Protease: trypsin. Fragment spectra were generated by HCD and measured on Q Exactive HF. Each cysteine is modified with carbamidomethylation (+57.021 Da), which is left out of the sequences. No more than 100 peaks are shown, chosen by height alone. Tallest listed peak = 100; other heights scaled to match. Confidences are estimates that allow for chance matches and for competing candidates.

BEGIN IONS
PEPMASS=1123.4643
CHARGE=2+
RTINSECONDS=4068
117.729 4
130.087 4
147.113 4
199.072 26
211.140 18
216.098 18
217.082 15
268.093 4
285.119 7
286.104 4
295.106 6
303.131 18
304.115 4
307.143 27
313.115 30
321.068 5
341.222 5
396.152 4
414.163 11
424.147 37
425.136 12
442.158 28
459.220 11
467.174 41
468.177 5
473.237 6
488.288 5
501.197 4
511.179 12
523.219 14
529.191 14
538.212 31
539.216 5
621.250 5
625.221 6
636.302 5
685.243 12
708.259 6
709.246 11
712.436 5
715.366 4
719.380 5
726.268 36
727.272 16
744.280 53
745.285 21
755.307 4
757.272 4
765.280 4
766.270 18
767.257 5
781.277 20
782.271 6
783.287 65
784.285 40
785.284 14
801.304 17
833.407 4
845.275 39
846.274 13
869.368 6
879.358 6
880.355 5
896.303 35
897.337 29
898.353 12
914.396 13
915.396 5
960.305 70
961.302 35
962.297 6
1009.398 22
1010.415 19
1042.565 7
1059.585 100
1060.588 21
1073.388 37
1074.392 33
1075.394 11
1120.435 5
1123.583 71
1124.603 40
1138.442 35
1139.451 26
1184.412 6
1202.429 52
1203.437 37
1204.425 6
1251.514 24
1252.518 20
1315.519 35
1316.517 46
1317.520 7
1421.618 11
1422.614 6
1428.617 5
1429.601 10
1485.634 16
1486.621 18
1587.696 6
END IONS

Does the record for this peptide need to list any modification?
The answer is yes: oxidation on M15.

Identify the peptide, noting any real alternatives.
QNSESNTGLLEIDCM[Oxidation]ACCK - 98%

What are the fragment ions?
y1 147.113 | y2 307.143 | y3 467.174 | y4 538.212 | y5 685.243 | y6 845.275 | y7 960.305 | y8 1073.388 | y9 1202.429 | y10 1315.519 | y12 1485.634 | y1-NH3 130.087 | y5-CH4SO 621.250 | y6-CH4SO 781.277 | y7-CH4SO 896.303 | y9-H2O 1184.412 | y10-CH4SO 1251.514 | y12-CH4SO 1421.618 | b3-NH3 313.115 | b4-NH3 442.158 | b5-NH3 529.191 | b7-NH3 744.280 | b8-NH3 801.304 | b9-NH3 914.396 | int(SNT-H2O) 285.119 | int(SES-H2O) 286.104 | int(SNT) 303.131 | int(SES) 304.115 | y3 isotope 468.177 | y4 isotope 539.216 | b7-NH3 isotope 745.285 | y6 isotope 846.274 | b9-NH3 isotope 915.396 | y7 isotope 961.302 | y7 2nd isotope 962.297 | y8 isotope 1074.392 | y8 2nd isotope 1075.394 | y9 isotope 1203.437 | y10-CH4SO isotope 1252.518 | y10 isotope 1316.517 | y10 2nd isotope 1317.520 | y12-CH4SO isotope 1422.614